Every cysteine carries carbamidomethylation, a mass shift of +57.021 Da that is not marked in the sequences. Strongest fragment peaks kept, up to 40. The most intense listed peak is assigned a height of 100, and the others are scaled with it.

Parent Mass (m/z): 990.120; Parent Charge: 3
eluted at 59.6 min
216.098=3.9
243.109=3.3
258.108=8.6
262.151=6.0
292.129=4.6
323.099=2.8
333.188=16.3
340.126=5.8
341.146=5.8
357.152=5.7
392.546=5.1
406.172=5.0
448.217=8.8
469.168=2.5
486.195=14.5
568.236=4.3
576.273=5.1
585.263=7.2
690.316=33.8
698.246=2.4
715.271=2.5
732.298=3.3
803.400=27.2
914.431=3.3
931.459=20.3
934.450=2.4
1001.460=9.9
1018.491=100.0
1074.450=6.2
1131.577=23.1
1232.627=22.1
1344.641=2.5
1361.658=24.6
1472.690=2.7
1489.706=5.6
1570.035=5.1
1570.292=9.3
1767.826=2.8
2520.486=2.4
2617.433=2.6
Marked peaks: 262.151 y2, 333.188 y3, 448.217 y4, 576.273 y5, 690.316 y6, 803.400 y7, 931.459 y8, 1018.491 y9, 1131.577 y10, 1232.627 y11, 1361.658 y12, 357.152 b3, 486.195 b4, 585.263 b5, 732.298 b6, 1074.450 b9, 216.098 y4-NH3(2+), 914.431 y8-NH3, 1001.460 y9-NH3, 1344.641 y12-NH3, 1472.690 y13-NH3, 340.126 b3-NH3, 469.168 b4-NH3, 568.236 b5-NH3, 715.271 b6-NH3, 243.109 int NQ, 258.108 int QE, 292.129 int YQ, 406.172 int QNY
Ranked matches: {"NNQEVM(ox)DNLQNYQETISQLNQDASR": "secure, 99%"}
Formula: C119H190N38O49S
Matched intensity: 89%
Bonds covered: 16 of 24

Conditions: The material is from Schistosoma mansoni. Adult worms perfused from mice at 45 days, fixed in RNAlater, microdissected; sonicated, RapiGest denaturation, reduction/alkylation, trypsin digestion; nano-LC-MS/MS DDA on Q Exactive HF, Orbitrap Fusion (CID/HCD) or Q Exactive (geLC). The proteins were cleaved with trypsin.